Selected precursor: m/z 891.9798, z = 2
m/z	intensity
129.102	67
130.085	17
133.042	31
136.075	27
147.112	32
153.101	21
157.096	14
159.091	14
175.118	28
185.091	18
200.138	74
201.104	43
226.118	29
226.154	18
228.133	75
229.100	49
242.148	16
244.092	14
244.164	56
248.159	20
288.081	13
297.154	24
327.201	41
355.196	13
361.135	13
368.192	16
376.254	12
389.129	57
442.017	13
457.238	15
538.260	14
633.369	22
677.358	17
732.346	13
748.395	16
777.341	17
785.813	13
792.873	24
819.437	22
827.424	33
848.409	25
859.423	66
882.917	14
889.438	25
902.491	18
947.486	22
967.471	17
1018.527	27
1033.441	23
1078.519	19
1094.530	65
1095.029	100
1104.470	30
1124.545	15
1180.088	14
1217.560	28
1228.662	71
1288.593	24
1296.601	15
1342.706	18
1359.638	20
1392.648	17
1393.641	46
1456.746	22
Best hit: NLVNNPLAQADWATKK
How sure: 99%
Precursor mass error: +1.5 ppm | Intensity explained: 31% | Bond coverage: 11 of 15 | Species: Sparus aurata | Measured neutral mass: 1781.945 Da | Stretches of unproven order: N1-L2, P6-L7, W12-A13, T14-K15
Assignments:
mz,ion
129.102,y1-H2O
130.085,y1-NH3
147.112,y1
159.091,immonium W
200.138,a2
228.133,b2
327.201,b3
376.254,y3
538.260,b5-NH3
633.369,y5
748.395,y6
819.437,y7
947.486,y8
1018.527,y9
1228.662,y11
1342.706,y12
1456.746,y13

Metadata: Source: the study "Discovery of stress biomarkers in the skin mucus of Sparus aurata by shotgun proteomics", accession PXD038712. Species: Sparus aurata. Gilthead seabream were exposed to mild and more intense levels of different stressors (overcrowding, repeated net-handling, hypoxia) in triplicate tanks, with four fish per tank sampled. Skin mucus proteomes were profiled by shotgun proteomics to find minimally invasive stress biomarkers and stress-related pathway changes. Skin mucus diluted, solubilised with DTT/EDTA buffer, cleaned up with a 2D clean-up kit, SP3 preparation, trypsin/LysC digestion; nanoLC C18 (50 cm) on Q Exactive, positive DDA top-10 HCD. Experimental condition: material: skin mucus; treatment: hypoxia. The peptides result from digestion with trypsin. Instrument for these spectra: Q Exactive.